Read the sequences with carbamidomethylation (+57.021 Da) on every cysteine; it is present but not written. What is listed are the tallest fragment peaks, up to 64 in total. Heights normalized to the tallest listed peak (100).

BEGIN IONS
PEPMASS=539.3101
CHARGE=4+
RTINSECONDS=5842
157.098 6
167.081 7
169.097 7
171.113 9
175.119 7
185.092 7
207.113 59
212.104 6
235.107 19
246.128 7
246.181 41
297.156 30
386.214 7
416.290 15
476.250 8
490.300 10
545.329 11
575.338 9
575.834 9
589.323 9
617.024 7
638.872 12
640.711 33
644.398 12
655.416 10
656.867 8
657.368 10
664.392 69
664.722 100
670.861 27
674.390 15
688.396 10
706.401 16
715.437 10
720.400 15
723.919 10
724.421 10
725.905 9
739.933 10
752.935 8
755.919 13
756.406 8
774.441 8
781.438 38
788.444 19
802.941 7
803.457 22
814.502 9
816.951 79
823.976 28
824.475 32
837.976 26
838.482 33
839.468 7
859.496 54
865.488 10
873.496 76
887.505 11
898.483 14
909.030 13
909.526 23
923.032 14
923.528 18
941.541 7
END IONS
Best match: YAATLRPRPWQVAVEGLVK [confident, 99%]
Mods: none
Calculated monoisotopic mass: 2153.2109 Da
Matched intensity: 37%
Bond coverage: 10 of 18
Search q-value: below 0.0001
Source protein: Protein-methionine-sulfoxide reductase catalytic subunit MsrP (yedY, Q1LI76)
Species: Cupriavidus metallidurans
Observed mass: 2153.211 Da
Order not fixed by the main ion series: A3-R6, P7-Q11, V18-K19
Ion assignments: 246.181: y2; 416.290: y4; 545.329: y5; 644.398: y6; 715.437: y7; 814.502: y8; 739.933: y13^2+; 640.711: y17^3+; 664.392: y18^3+; 235.107: b2; 670.861: b11^2+; 720.400: b12^2+; 755.919: b13^2+; 898.483: b16^2+; 756.406: b7-17; 207.113: a2; 664.722: y18^3+ isotope

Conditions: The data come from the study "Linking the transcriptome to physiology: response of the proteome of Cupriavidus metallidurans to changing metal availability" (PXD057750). The sample was prepared from Cupriavidus metallidurans CH34. The protease used was trypsin. Spectra were recorded on Orbitrap Exploris 480 using HCD fragmentation.